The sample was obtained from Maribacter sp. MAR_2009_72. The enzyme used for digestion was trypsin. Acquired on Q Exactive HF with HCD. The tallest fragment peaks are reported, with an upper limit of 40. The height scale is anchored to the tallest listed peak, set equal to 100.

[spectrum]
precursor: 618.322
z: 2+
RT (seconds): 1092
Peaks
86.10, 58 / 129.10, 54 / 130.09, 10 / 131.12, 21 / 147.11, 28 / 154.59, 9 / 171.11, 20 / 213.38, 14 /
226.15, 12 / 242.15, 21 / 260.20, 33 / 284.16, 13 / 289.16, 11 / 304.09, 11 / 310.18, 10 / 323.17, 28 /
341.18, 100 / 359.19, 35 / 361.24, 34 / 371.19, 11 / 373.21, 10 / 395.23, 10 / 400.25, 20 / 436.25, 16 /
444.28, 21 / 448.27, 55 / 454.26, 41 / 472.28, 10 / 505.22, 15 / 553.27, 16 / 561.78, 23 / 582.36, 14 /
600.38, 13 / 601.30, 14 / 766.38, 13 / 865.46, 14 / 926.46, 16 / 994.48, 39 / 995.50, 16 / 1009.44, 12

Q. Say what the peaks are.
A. 147.11 y1, 310.18 y2, 766.38 y6, 865.46 y7, 994.48 y8, 561.78 y9^2, 242.15 b2, 371.19 b3, 926.46 b8, 129.10 y1-H2O, 130.09 y1-NH3, 553.27 y9-NH3^2, 86.10 Imm-L/I

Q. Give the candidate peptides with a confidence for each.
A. IQEVDRGQYK
Confidence: 99%

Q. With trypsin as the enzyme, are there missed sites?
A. Total missed: 1 (after R6).